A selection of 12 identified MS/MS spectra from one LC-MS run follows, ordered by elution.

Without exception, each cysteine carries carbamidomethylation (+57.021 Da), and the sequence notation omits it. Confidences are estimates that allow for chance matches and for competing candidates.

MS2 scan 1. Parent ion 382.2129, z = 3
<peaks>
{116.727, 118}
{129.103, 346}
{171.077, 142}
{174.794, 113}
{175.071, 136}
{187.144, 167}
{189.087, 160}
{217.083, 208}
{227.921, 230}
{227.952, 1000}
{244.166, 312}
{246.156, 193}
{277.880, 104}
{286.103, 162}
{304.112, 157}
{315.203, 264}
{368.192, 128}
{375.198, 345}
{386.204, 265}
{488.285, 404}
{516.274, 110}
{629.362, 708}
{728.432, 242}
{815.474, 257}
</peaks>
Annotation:
- 244.166: y2 +PK
- 315.203: y3 +A
- 629.362: y6 +GEK
- 728.432: y7 +V
- 815.474: y8 +S
- 516.274: b5
- 129.103: y1-H2O
- 187.144: a2
- 286.103: int. TDS-H2O
- 304.112: int. TDS
- 386.204: int. GEKA
Candidate peptides:
- LTDSVGEKAPK (high)
Elemental formula: C49H85N13O18; Bond coverage: 5 of 10; Neutral mass: 1143.617 Da

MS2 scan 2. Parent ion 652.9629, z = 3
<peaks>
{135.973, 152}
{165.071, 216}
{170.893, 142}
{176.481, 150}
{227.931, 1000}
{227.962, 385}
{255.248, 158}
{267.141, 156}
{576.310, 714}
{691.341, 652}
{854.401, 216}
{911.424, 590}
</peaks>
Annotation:
- 576.310: y6
- 691.341: y7 +D
- 854.401: y8 +Y
- 911.424: y9 +G
Candidate peptides:
- M(ox)QEQKQQEGYDGGSSLR (fairly high)
Elemental formula: C78H125N25O32S; Bond coverage: 4 of 16; Neutral mass: 1955.867 Da

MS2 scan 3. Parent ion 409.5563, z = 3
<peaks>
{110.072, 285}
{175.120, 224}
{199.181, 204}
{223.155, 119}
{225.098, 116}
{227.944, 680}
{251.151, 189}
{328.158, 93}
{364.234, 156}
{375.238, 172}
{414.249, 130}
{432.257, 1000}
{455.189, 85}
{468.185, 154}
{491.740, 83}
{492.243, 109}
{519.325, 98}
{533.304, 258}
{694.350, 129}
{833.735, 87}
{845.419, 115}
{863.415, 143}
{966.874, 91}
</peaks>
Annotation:
- 175.120: y1 +R
- 375.238: y3 +SL
- 432.257: y4 +G
- 533.304: y5 +T
- 863.415: y8 +SQD
- 364.234: b3 +LIH
- 694.350: b6 +SQD
- 414.249: y4-H2O
- 845.419: y8-H2O
- 491.740: y9-H2O++
- 199.181: a2
- 223.155: int. IH-CO
- 225.098: int. HS
- 251.151: int. IH
- 468.185: int. HSQD
- 110.072: H immonium
Candidate peptides:
- LIHSQDTGSLR (high)
Elemental formula: C51H87N17O18; Bond coverage: 5 of 10; Neutral mass: 1225.647 Da

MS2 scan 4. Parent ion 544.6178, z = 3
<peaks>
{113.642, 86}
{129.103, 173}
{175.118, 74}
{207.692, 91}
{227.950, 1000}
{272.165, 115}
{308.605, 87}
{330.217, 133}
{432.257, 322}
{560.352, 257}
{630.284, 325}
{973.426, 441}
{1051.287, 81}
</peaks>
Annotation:
- 175.118: y1 +R
- 432.257: y4 +ASV
- 560.352: y5 +K
- 330.217: y6++ +V
- 630.284: b5
- 973.426: b8 +IDD
- 272.165: y5-NH3++
Candidate peptides:
- RSQEEIDDVKASVR (fairly high)
Elemental formula: C66H114N22O26; Bond coverage: 5 of 13; Neutral mass: 1630.832 Da

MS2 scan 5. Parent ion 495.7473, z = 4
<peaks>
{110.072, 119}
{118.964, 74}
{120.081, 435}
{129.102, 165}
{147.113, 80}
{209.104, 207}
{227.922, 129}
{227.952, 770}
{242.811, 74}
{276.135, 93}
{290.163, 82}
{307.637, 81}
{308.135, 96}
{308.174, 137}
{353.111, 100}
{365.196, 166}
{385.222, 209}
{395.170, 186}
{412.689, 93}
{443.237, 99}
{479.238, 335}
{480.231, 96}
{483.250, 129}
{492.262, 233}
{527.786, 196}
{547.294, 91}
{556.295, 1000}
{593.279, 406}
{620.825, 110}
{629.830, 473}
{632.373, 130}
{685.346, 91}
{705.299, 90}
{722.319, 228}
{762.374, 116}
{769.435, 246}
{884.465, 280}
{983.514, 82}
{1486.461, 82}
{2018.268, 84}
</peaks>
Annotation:
- 147.113: y1 +K
- 632.373: y5
- 769.435: y6 +H
- 385.222: y6++
- 884.465: y7 +D
- 983.514: y8 +V
- 492.262: y8++
- 527.786: y9++ +A
- 556.295: y10++ +G
- 629.830: y11++ +F
- 209.104: b2 +HA
- 308.174: b3 +V
- 365.196: b4 +G
- 479.238: b5 +N
- 593.279: b6 +N
- 722.319: b7 +E
- 129.102: y1-H2O
- 547.294: y10-H2O++
- 620.825: y11-H2O++
- 685.346: y12-H2O++
- 290.163: b3-H2O
- 705.299: b7-NH3
- 276.135: int. FGA
- 110.072: H immonium
- 120.081: F immonium
Candidate peptides:
- HAVGNNEFGAVDHERLSK (high)
Elemental formula: C84H130N28O28; Bond coverage: 13 of 17; Neutral mass: 1978.960 Da

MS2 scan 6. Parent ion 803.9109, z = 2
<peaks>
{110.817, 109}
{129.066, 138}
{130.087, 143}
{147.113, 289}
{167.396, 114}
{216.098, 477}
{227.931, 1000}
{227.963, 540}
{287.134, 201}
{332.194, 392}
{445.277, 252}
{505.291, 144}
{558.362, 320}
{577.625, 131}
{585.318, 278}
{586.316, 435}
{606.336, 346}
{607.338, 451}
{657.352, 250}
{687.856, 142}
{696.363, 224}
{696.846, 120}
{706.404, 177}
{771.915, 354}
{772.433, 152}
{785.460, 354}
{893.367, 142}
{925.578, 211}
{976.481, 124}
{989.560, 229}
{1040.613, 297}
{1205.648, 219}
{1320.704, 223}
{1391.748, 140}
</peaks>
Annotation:
- 147.113: y1 +K
- 332.194: y3 +GQ
- 445.277: y4 +I
- 558.362: y5 +I
- 1205.648: y11
- 1320.704: y12 +D
- 696.363: y13++ +A
- 216.098: b2 +TN
- 287.134: b3 +A
- 130.087: y1-NH3
- 925.578: y9-CH4SO
- 1040.613: y10-CH4SO
- 687.856: y13-NH3++
- 771.915: p-CH4SO++
Candidate peptides:
- TNADTDGM(ox)VKIIGQK (high)
Elemental formula: C66H115N19O25S; Bond coverage: 7 of 14; Neutral mass: 1605.807 Da

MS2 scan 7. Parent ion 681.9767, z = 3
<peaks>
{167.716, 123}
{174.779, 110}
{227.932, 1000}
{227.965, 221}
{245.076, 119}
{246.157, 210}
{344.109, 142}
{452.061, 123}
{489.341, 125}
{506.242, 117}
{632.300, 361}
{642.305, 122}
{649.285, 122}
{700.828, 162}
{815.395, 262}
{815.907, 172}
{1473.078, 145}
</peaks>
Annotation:
- 246.157: y2 +AR
- 632.300: y6
- 700.828: y12++
- 815.395: y14++ +TQ
- 344.109: b3 +(ac)-GED
Candidate peptides:
- (ac)-GEDATQAERFQHPSSDAR (fairly high)
Elemental formula: C83H126N28O33; Bond coverage: 5 of 17; Neutral mass: 2042.908 Da

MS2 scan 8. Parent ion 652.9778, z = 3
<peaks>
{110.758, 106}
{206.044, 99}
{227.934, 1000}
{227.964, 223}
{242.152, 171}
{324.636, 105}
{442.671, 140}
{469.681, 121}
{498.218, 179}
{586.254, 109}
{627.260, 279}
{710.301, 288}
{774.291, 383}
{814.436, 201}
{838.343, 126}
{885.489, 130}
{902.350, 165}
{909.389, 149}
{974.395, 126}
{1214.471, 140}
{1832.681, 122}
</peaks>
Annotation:
- 498.218: y3 +YCR
- 627.260: y4 +E
- 774.291: y5 +M(ox)
- 902.350: y6 +Q
- 242.152: b2 +IQ
- 814.436: b7
- 710.301: y5-CH4SO
- 442.671: y6-H2O++
- 909.389: y7-CH4SO
Candidate peptides:
- IQKLESDVAAQM(ox)EYCR (fairly high)
Elemental formula: C81H133N23O29S2; Bond coverage: 6 of 15; Neutral mass: 1955.912 Da

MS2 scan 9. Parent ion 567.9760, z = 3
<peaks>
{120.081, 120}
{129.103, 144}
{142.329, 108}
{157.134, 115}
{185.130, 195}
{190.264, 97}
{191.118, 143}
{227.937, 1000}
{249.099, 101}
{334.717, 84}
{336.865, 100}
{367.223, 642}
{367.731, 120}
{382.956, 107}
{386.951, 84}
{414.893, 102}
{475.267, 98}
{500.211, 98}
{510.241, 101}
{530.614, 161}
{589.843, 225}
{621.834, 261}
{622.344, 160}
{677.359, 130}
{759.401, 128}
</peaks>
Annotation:
- 367.223: y6++
- 475.267: y8++ +TD
- 621.834: y11++ +HGV
- 759.401: y13++ +FQ
- 185.130: b2 +IA
- 129.103: y1-H2O
- 677.359: y12-NH3++
- 157.134: a2
- 120.081: F immonium
Candidate peptides:
- IAFQHGVTDLRGM(ox)LK (fairly high)
Elemental formula: C75H124N22O21S; Bond coverage: 4 of 14; Neutral mass: 1700.906 Da

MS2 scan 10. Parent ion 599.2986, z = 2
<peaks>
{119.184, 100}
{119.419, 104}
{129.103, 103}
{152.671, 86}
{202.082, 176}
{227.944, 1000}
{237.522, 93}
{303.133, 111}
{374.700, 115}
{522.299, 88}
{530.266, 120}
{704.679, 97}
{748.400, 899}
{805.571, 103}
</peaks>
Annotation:
- 522.299: y4
- 748.400: y6 +PE
- 374.700: y6++
- 202.082: b2 +SN
- 303.133: b3 +T
Candidate peptides:
- SNTFPELAYR (fairly high)
Elemental formula: C54H80N14O17; Bond coverage: 4 of 9; Neutral mass: 1196.583 Da

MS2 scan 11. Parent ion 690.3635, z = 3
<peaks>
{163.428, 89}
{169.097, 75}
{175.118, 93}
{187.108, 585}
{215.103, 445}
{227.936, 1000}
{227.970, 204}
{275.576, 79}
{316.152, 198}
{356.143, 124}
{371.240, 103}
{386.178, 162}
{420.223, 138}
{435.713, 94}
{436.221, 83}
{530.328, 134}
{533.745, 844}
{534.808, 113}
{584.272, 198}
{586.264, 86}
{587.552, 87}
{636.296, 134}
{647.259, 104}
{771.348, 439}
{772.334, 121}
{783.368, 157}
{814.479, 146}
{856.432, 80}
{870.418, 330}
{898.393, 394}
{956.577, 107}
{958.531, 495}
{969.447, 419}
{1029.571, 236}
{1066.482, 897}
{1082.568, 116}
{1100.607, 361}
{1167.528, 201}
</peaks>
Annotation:
- 175.118: y1 +R
- 530.328: y4 +LLE
- 814.479: y7 +GNL
- 958.531: y9 +GS
- 1029.571: y10 +A
- 1100.607: y11 +A
- 586.264: b5
- 771.348: b7 +GQ
- 386.178: b7++
- 870.418: b8 +V
- 435.713: b8++
Candidate peptides:
- THM(ox)TVGQVVAAGSGNLLLER (fairly high)
Elemental formula: C87H149N27O29S; Bond coverage: 9 of 19; Neutral mass: 2068.069 Da

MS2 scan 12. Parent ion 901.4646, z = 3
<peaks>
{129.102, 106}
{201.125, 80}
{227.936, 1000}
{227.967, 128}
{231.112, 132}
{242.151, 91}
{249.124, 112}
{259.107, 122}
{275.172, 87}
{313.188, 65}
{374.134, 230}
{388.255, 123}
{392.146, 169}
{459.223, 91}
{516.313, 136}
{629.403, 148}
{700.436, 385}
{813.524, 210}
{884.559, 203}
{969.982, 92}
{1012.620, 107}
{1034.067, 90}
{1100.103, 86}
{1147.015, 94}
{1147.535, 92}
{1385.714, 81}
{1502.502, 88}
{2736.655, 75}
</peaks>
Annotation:
- 275.172: y2 +QK
- 388.255: y3 +L
- 516.313: y4 +Q
- 629.403: y5 +L
- 700.436: y6 +A
- 813.524: y7 +L
- 884.559: y8 +A
- 1012.620: y9 +Q
- 1385.714: y12 +EDE
- 392.146: b3 +EFD
- 129.102: y1-H2O
- 259.107: b2-H2O
- 374.134: b3-H2O
- 249.124: a2
- 242.151: int. LQ
- 313.188: int. QAL
Candidate peptides:
- EFDINQQNSKIEDEQALALQLQK (fairly high)
Elemental formula: C116H188N32O42; Bond coverage: 10 of 22; Neutral mass: 2701.372 Da

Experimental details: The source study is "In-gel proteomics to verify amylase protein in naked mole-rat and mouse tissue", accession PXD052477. The study's record names Mus musculus and Heterocephalus glaber. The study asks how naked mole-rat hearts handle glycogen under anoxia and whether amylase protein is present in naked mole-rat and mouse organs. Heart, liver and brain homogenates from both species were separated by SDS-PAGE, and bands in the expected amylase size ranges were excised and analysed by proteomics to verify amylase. Enzyme used for proteolysis: trypsin. Acquired on Orbitrap Exploris 480 with HCD.